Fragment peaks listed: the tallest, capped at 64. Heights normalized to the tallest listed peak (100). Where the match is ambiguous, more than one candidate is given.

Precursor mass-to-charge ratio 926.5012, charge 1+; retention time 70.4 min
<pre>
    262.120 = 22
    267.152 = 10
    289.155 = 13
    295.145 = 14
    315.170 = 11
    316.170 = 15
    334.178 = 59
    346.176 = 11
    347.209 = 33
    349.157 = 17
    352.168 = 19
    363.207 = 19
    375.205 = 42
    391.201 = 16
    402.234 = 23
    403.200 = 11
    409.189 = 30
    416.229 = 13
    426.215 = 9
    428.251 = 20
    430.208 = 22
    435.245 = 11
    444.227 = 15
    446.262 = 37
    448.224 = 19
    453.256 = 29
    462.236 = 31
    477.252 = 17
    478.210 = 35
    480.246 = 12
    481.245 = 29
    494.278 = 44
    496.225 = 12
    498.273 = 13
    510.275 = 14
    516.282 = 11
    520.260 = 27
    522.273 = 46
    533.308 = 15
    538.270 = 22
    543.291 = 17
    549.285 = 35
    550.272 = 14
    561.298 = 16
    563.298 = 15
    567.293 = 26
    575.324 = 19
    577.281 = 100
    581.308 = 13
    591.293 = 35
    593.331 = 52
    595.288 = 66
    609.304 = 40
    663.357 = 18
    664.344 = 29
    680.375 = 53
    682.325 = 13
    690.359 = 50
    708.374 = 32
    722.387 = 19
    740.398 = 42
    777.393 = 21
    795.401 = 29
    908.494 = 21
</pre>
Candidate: SVFFGGLSI, probability 99%
Formula: C45H67N9O12
Calculated mass: 925.4909 Da
Intensity explained: 54%
Protein: ATP-dependent RNA helicase DDX39A (DDX39A, O00148)
Protein positions: 145-153
Organism: Homo sapiens
Precursor neutral mass: 925.494 Da
Residues whose order the peaks leave open: S1-V2
Peak identities: {"y5": 446.262, "y6": 593.331, "y7": 740.398, "b3": 334.178, "b4": 481.245, "b5": 538.270, "b6": 595.288, "b7": 708.374, "b8": 795.401, "y5-H2O": 428.251, "y6-H2O": 575.324, "y7-H2O": 722.387, "b5-H2O": 520.260, "b6-H2O": 577.281, "b7-H2O": 690.359, "b8-H2O": 777.393, "a4": 453.256, "a5": 510.275, "a6": 567.293, "a7": 680.375, "parent-H2O": 908.494, "int(FGG)": 262.120, "int(GGLS)": 315.170, "int(FFG)": 352.168, "int(FGGL)": 375.205, "int(FFGG)": 409.189}

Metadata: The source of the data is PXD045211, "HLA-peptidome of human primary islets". Species: Homo sapiens. Experimental condition: material: pancreatic islets; clinical group: non-diabetic donor; treatment: none (untreated); extract: HLA class I-bound peptides (W6/32 immunoprecipitation). The peptides were not produced by a protease digestion step. Data were collected on timsTOF SCP.